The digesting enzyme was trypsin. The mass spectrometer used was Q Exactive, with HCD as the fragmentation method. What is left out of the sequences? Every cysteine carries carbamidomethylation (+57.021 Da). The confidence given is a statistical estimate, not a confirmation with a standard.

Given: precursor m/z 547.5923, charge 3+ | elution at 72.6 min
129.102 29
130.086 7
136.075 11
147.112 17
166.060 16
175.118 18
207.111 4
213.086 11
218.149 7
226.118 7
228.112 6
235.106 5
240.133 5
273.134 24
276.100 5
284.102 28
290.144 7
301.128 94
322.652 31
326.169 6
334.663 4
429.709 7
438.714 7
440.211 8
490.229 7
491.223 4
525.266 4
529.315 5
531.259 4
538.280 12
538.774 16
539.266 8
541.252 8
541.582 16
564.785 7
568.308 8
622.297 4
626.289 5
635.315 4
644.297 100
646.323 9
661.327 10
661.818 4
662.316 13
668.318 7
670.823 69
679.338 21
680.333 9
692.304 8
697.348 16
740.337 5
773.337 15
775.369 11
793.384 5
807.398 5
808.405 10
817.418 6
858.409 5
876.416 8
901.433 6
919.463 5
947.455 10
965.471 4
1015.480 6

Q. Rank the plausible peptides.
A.
- YHPDINKEPGAEDR, 0.99

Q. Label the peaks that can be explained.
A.
| m/z | ion |
|---|---|
| 175.118 | y1 |
| 290.144 | y2 |
| 490.229 | y4 |
| 644.297 | y6 |
| 322.652 | y6(2+) |
| 773.337 | y7 |
| 901.433 | y8 |
| 1015.480 | y9 |
| 564.785 | y10(2+) |
| 622.297 | y11(2+) |
| 670.823 | y12(2+) |
| 301.128 | b2 |
| 626.289 | b5 |
| 740.337 | b6 |
| 661.818 | y12-H2O(2+) |
| 662.316 | y12-NH3(2+) |
| 273.134 | a2 |
| 541.582 | p-H2O(3+) |
| 213.086 | PD internal |
| 226.118 | PGA internal |
| 326.169 | PDI internal |
| 440.211 | PDIN internal |
| 568.308 | PDINK internal |
| 697.348 | PDINKE internal |
| 136.075 | imm. Y |

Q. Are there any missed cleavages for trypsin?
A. 1 left uncut: after K7.

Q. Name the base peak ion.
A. Ion y6 is the peak at m/z 644.297: the last 6 residues (PGAEDR), charge 1+.

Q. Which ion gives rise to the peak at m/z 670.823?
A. What appears at m/z 670.823 is y12(2+), namely the last 12 residues (PDINKEPGAEDR), charge 2+.

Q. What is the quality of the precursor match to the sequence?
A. Calculated m/z: 547.5936; error: -2.4 ppm.